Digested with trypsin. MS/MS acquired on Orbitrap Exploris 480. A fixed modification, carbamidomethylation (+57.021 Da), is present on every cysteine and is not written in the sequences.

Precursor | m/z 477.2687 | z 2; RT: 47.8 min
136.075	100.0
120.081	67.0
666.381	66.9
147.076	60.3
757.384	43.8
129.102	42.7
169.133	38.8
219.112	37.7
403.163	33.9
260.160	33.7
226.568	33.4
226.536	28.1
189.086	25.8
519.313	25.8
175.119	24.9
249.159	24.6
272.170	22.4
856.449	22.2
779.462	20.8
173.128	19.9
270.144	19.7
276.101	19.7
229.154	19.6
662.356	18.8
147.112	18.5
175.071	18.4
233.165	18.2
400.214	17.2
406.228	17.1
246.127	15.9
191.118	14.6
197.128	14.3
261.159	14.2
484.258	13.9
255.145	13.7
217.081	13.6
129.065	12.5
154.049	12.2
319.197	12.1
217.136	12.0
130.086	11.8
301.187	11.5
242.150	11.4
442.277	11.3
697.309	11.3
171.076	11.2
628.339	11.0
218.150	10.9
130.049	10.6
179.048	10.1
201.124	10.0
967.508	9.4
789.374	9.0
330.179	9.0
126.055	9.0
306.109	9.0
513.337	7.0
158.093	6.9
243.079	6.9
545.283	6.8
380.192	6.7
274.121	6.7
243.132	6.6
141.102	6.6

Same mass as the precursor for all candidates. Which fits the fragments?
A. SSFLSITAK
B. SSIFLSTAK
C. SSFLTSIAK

The answer is SSIFLSTAK, option B. Looking at matched b and y ions, we get 7 for A, 9 for B and 6 for C.

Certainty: high, 99%
Fragment ions: 120.081 (imm. F), 129.102 (y1-H2O), 130.086 (y1-NH3), 147.076 (a2), 147.112 (y1), 175.071 (b2), 201.124 (y2-NH3), 218.150 (y2), 260.160 (y5++), 270.144 (b3-H2O), 301.187 (y3-H2O), 319.197 (y3), 406.228 (y4), 519.313 (y5), 666.381 (y6), 779.462 (y7)